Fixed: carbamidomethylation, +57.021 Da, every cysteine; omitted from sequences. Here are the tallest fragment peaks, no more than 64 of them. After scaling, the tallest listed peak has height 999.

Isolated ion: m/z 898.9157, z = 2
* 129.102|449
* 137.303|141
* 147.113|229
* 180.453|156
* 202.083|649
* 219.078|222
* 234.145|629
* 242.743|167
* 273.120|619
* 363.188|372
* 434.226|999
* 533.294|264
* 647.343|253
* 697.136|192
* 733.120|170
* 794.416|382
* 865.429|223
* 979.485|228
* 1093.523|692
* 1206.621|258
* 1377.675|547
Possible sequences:
1. SNAM(ox)GNLNNAFNVAESK [0.99]
Elemental formula: C73H117N23O28S | Error: +0.5 ppm | Intensity explained: 89% | Measured neutral mass: 1795.817 Da
Fragment matches:
434.226 y4
1093.523 y10
202.083 b2
234.145 y2
273.120 b3
1377.675 y13
129.102 y1-H2O
794.416 y7
363.188 y3
533.294 y5
1206.621 y11
647.343 y6
147.113 y1
979.485 y9
865.429 y8
219.078 int. AM(ox)

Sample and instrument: Protease used: trypsin. MS used: Q Exactive HF.